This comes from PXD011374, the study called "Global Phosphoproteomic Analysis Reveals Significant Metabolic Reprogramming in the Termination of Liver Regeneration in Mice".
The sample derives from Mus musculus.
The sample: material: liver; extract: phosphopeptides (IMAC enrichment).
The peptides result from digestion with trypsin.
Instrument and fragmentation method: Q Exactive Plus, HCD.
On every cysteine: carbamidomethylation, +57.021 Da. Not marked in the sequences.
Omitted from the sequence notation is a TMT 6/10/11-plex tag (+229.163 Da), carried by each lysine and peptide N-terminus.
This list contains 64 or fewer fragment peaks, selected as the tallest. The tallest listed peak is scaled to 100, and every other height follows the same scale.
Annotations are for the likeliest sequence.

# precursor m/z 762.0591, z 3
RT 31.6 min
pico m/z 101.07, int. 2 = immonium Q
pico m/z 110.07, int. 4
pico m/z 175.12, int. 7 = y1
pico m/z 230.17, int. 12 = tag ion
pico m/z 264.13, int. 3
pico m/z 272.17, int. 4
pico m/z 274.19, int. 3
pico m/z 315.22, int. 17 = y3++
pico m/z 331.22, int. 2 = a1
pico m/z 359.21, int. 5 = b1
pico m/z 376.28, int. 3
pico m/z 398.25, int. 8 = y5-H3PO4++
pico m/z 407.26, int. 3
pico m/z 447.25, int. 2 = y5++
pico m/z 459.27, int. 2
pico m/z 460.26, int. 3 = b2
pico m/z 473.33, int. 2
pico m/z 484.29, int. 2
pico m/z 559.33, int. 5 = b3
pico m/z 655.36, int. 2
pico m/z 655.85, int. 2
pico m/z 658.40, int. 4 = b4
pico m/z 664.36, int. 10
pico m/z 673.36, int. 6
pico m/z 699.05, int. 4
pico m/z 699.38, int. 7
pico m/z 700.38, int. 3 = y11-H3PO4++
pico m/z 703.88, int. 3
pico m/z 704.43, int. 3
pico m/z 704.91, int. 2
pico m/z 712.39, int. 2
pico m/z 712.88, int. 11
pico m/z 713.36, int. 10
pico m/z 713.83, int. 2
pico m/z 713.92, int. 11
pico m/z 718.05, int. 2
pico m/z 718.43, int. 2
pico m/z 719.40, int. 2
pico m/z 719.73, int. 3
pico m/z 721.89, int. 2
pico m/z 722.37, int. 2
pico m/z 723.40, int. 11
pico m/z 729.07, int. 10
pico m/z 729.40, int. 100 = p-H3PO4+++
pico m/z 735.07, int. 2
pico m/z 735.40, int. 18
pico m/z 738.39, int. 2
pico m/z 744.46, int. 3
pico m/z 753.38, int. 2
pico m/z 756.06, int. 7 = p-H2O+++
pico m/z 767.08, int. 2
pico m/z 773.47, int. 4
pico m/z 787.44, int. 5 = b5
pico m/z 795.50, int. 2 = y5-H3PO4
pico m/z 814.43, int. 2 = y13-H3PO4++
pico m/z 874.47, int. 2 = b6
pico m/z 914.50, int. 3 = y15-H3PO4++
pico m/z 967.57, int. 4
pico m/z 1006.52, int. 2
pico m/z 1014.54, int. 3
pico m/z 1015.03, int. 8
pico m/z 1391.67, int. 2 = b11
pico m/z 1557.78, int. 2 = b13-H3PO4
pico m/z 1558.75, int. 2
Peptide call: ETVVESQSSQSPS(+79.97)PKR, probability 95%
Modifications: phosphorylation on S13
Error: +1.8 ppm
Bond coverage: 9 of 15
Protein: MKIAA3013 protein (Scaf11, Q6ZPE9)
Location: 874-889
Observed mass: 2283.155 Da